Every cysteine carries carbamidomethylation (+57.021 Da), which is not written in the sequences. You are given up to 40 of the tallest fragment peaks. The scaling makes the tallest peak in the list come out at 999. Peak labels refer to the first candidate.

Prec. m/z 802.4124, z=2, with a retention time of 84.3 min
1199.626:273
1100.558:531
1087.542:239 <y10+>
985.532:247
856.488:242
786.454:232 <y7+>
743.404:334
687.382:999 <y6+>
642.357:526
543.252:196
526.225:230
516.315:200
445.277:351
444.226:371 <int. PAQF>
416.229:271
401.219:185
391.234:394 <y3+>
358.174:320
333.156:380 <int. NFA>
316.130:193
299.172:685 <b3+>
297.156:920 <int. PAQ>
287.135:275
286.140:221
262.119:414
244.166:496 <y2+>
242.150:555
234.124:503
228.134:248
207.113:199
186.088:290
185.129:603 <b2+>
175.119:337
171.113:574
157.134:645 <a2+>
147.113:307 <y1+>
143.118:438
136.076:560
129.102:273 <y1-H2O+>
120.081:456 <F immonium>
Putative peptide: ALNFAADDVPAQFPK 99%
Modifications: none | Chemical formula: C74H110N18O22 | Calculated mass: 1602.8042 Da | Bond coverage: 8 of 14 | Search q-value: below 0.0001 | Measured neutral mass: 1602.810 Da

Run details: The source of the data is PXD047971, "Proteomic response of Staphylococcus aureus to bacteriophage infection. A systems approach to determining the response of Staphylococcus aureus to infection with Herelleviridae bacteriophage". Biological source: Staphylococcus aureus. The study asks how a phage-resistant clinical Staphylococcus aureus strain of sequence type 239 responds to infection with a Herelleviridae phage. Exponential cultures were either infected with phage vB_SauM-515A1 at MOI 10 or left uninfected for 30 min, in three biological replicates, and analysed by proteomics alongside transcriptomics. The sample: strain: SA191REV (sequence type 239); material: cells; medium: LB. Protein digestion was performed with trypsin. Spectrometer: Q Exactive HF.